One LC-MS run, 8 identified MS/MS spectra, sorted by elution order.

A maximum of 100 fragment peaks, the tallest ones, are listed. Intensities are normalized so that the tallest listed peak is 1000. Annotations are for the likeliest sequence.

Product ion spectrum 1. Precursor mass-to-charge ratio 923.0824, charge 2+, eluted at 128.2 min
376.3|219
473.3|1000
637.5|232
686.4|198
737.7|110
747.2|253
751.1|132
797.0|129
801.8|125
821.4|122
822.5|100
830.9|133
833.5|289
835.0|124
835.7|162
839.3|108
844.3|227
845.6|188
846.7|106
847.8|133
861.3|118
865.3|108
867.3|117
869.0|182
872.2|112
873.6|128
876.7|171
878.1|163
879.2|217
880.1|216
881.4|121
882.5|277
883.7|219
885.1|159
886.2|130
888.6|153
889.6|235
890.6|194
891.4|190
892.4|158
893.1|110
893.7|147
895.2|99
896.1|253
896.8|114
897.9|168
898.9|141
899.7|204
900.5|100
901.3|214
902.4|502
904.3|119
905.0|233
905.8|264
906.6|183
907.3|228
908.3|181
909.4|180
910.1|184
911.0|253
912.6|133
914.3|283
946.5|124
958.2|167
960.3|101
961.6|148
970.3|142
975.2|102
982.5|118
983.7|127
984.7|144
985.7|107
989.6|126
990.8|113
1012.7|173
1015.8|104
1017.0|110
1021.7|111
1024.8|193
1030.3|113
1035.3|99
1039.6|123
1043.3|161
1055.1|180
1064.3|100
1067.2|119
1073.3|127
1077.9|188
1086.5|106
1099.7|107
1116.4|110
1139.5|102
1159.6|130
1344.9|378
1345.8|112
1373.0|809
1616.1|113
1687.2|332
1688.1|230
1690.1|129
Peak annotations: 376.3 = y1 +K(+229.16) | 473.3 = y2 +P | 686.4 = y5 +GGV | 833.5 = y6 +F | 946.5 = y7 +L | 1012.7 = b7 | 882.5 = b6-17 | 637.5 = b4-18 or b10^2 | 914.3 = precursor-18^2
ID: (+229.16)-RGVLLMLFGGVPK(+229.16) 99%
Organism: Homo sapiens; Order not fixed by the main ion series: R1-M6, G9-V11

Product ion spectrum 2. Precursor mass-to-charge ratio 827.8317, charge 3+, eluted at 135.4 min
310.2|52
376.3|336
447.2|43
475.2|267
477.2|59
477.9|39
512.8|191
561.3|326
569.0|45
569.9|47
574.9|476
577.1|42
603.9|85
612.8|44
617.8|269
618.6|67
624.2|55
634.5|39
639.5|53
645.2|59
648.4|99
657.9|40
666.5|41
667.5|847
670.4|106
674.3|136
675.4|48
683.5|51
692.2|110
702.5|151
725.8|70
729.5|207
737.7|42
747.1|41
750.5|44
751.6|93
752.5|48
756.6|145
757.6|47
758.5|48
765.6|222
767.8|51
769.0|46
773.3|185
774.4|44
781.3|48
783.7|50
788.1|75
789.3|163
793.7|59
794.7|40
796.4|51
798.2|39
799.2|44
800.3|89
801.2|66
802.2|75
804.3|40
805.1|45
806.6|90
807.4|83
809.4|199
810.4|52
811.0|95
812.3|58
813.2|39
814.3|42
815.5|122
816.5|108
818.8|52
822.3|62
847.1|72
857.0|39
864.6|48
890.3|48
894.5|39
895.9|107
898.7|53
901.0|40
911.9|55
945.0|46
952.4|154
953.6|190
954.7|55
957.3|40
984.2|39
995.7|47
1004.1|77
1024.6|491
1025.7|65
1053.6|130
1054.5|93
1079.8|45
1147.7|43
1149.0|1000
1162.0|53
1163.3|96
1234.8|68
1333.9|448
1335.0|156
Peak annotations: 376.3 = y1 +K(+229.16) | 702.5 = y4 +GK(+42.01)V | 1149.0 = y8 | 574.9 = y8^2 | 729.5 = y11^2 +PLV | 670.4 = b4 | 953.6 = b7 +PGE | 1024.6 = b8 +A | 512.8 = b8^2 | 561.3 = b9^2 +P | 1234.8 = b10 +L | 617.8 = b10^2 | 1333.9 = b11 +V | 667.5 = b11^2 | 1004.1 = b17^2 | 1053.6 = b18^2 +V | 954.7 = b7 M+1 | 1025.7 = b8 M+1 | 1335.0 = b11 M+1
ID: (+229.16)-LVLDPGEAPLVPVYSGK(+42.01)VK(+229.16) 99%
Organism: Homo sapiens; Order not fixed by the main ion series: L1-D4, P5-E7, P12-S15, G16-K17

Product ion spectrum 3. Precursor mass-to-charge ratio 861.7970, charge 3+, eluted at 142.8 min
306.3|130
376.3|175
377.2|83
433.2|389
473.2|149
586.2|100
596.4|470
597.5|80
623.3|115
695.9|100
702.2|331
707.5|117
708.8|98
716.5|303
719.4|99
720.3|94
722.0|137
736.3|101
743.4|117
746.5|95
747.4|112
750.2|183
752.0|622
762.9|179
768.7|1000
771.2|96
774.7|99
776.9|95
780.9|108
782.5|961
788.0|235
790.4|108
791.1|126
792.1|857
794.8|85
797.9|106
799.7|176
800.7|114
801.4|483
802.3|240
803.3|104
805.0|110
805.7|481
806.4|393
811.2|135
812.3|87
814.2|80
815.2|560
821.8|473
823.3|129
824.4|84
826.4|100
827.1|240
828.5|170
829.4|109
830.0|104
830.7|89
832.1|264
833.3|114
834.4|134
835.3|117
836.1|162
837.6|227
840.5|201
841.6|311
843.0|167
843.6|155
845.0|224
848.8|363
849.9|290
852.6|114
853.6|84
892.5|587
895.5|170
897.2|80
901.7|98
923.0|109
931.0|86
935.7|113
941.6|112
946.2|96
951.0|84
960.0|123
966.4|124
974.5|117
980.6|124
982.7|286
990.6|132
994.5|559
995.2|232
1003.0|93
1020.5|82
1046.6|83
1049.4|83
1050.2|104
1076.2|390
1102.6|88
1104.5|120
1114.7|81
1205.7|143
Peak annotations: 376.3 = y1 +K(+229.16) | 433.2 = y2 +G | 596.4 = y3 +Y | 782.5 = y4 +W | 895.5 = y5 +L | 982.7 = y6 +S | 941.6 = y14^2 | 1020.5 = y16^2 +SA | 702.2 = b6 | 623.3 = b11^2 | 716.5 = b12^2 +W | 752.0 = b13^2 +A | 801.4 = b14^2 +V | 845.0 = b15^2 +S | 901.7 = b16^2 +L | 994.5 = b17^2 +W | 1076.2 = b18^2 +Y | 892.5 = b16-18^2 or y13^2 | 597.5 = y3 M+1
ID: (+229.16)-GGVTSAPQNGFWAVSLWYGK(+229.16) 99%
Organism: Homo sapiens; Order not fixed by the main ion series: G1-T4, S5-A6, P7-F11

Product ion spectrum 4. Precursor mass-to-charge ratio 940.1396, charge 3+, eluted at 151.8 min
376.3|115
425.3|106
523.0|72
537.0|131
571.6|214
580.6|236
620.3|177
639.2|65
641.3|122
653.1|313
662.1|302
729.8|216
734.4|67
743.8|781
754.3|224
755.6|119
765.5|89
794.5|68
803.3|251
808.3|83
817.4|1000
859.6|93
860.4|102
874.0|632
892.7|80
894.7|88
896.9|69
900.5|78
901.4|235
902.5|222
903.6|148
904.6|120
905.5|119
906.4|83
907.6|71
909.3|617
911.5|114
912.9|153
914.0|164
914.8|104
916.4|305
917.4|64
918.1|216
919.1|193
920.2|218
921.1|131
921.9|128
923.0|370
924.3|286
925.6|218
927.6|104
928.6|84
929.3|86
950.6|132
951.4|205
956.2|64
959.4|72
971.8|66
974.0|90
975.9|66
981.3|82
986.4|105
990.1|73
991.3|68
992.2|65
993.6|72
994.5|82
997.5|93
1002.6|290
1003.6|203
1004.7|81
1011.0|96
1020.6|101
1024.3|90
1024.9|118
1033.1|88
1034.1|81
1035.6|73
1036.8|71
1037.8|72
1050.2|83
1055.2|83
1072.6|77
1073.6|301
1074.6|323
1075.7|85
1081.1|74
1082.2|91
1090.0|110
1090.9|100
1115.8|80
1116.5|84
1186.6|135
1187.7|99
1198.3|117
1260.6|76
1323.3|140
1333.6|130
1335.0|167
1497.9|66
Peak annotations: 425.3 = y3 +HIR | 641.3 = y5 +TD | 754.3 = y6 +I | 901.4 = y7 +F | 1002.6 = y8 +T | 1073.6 = y9 +A | 1186.6 = y10 +I | 1333.6 = y11 +F | 874.0 = y14^2 +SYY | 662.1 = b9^2 | 743.8 = b10^2 +Y | 909.3 = b13^2 +FIA | 959.4 = b14^2 +T | 1033.1 = b15^2 +F | 950.6 = b14-18^2 | 1003.6 = y8 M+1 | 1187.7 = y10 M+1
ID: (+229.16)-LQEGYDHSYYFIATFITDHIR 99%
Organism: Homo sapiens; Order not fixed by the main ion series: L1-H7, S8-Y9, T17-D18, H19-R21

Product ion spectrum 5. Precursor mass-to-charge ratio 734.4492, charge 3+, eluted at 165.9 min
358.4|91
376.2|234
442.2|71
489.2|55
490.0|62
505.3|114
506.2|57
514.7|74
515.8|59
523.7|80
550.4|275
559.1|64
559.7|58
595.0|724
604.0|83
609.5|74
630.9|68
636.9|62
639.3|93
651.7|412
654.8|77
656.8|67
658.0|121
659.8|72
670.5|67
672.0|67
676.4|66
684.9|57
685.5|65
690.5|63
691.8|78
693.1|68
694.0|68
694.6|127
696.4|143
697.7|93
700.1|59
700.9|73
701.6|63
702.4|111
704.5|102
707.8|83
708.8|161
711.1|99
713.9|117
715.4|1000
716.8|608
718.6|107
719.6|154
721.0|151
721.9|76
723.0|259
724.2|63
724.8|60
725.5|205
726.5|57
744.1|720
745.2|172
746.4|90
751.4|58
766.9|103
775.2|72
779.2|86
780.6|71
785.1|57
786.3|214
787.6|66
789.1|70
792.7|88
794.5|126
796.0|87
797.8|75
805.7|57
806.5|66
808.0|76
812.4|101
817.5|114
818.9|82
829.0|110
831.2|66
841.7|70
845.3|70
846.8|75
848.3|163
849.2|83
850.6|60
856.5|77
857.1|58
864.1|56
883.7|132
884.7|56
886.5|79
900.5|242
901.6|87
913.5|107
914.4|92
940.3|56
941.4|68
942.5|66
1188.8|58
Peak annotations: 376.2 = y1 +K(+229.16) | 505.3 = y2 +E | 715.4 = y4 +PI | 358.4 = y4^2 | 900.5 = y6 +NA | 725.5 = b5 | 812.4 = b6 +S | 523.7 = b8^2 +FS | 595.0 = b10^2 +AA | 651.7 = b11^2 +L | 744.1 = b13^2 +NA | 792.7 = b14^2 +P | 913.5 = b16^2 +IE | 794.5 = b6-18 | 550.4 = b9-18^2 | 786.3 = y5 or y13-18^2 | 726.5 = b5 M+1 | 901.6 = y6 M+1
ID: (+229.16)-LVLGLSFSAALNAPIEK(+229.16) 99%
Organism: Homo sapiens; Order not fixed by the main ion series: L1-L5, F7-S8, N12-A13

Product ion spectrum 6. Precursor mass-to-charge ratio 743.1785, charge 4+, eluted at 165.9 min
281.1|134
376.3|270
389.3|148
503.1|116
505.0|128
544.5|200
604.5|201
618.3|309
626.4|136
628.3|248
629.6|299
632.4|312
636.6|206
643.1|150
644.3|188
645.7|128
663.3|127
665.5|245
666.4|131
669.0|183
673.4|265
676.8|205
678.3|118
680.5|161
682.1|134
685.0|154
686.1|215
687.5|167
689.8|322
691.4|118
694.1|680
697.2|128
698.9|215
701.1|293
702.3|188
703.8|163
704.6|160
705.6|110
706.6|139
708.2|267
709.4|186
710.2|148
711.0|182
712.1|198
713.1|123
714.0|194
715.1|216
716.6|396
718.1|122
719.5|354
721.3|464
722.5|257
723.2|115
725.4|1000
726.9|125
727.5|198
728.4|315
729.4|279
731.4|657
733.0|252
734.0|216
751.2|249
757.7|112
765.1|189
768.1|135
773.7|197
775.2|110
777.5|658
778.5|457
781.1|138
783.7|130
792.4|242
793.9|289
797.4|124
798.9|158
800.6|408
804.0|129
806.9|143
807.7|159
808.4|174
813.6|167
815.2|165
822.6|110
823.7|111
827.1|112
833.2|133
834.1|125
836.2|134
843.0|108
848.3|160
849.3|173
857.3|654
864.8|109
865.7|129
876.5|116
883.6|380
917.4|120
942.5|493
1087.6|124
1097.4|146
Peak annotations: 680.5 = y6 | 777.5 = y7 +P | 1087.6 = y11 | 686.1 = y13^2 +LK(+42.01) | 721.3 = y14^2 +A | 792.4 = y16^2 +AA | 765.1 = b13^2 | 800.6 = b14^2 +A | 857.3 = b15^2 +L | 942.5 = b16^2 +K(+42.01) | 1097.4 = b20^2 | 725.4 = b5-18
ID: (+229.16)-DALTLSLSEQVAAALK(+42.01)PAAAPPPTPLR 99%
Organism: Homo sapiens; Order not fixed by the main ion series: D1-V11, P17-A20, P22-R27

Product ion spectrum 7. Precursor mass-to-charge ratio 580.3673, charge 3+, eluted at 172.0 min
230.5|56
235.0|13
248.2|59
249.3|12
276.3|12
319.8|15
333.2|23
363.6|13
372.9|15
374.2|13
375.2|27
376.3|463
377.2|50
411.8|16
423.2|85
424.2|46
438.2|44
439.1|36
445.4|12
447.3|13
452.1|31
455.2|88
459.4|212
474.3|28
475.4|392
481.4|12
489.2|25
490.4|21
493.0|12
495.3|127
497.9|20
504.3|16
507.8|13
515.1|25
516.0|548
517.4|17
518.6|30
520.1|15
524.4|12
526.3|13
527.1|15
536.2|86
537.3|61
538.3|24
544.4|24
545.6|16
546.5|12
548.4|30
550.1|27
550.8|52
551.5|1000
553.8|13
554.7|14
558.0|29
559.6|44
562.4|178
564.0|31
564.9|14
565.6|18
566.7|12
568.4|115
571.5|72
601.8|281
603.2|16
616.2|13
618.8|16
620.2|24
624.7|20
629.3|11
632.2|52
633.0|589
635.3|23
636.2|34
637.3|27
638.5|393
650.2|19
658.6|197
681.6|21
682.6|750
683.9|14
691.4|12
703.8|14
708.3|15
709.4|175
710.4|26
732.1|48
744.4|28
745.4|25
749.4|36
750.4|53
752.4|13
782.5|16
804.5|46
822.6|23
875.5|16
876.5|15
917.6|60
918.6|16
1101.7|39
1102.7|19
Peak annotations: 376.3 = y1 +K(+229.16) | 475.4 = y2 +V | 638.5 = y3 +Y | 709.4 = y4 +A | 822.6 = y5 +L | 804.5 = b5 | 917.6 = b6 +L | 459.4 = b6^2 | 516.0 = b7^2 +L | 1101.7 = b8 +A | 551.5 = b8^2 | 633.0 = b9^2 +Y | 682.6 = b10^2 +V | 377.2 = y1 M+1 | 710.4 = y4 M+1 | 918.6 = b6 M+1 | 1102.7 = b8 M+1
ID: (+229.16)-LALYNLLAYVK(+229.16) 99%
Organism: Homo sapiens; Order not fixed by the main ion series: L1-N5

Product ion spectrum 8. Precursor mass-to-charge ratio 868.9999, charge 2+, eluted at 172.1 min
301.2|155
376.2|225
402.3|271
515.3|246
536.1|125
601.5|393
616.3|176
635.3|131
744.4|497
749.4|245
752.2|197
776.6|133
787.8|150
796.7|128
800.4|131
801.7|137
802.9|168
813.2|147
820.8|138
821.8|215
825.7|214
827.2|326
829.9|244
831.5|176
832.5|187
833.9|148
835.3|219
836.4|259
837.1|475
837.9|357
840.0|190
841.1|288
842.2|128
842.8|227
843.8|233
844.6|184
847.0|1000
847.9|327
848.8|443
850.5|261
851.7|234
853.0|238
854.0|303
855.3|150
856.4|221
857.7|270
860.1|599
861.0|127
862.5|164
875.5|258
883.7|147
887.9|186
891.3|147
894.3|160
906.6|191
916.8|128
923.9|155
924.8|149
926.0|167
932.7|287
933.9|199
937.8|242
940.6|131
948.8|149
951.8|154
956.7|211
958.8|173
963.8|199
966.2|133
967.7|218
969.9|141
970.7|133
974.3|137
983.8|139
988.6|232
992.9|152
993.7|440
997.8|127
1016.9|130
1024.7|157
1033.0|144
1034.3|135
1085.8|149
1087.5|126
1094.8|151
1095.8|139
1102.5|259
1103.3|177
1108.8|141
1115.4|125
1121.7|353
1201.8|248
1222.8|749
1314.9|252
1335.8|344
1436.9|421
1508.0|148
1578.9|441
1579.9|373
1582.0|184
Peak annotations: 635.3 = y5 | 749.4 = y6 +N | 862.5 = y7 +L | 993.7 = y8 +M | 1121.7 = y9 +Q | 1222.8 = y10 +T | 1335.8 = y11 +L | 1436.9 = y12 +T | 301.2 = b1 +(+229.16)-A | 402.3 = b2 +T | 515.3 = b3 +L | 616.3 = b4 +T | 744.4 = b5 +Q | 875.5 = b6 +M | 988.6 = b7 +L | 1102.5 = b8 +N | 1201.8 = b9 +V | 1314.9 = b10 +I | 970.7 = b7-18 | 860.1 = precursor-18^2 | 1103.3 = b8 M+1
ID: (+229.16)-ATLTQMLNVIFTR 99%
Organism: Homo sapiens; Order not fixed by the main ion series: F11-R13

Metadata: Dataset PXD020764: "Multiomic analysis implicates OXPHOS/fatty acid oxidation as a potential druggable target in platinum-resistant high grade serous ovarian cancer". The sample under study is from Homo sapiens. The digesting enzyme was trypsin. Run on Orbitrap Fusion, fragmented with CID. Low-resolution MS/MS; allow 0.5 m/z on fragment masses.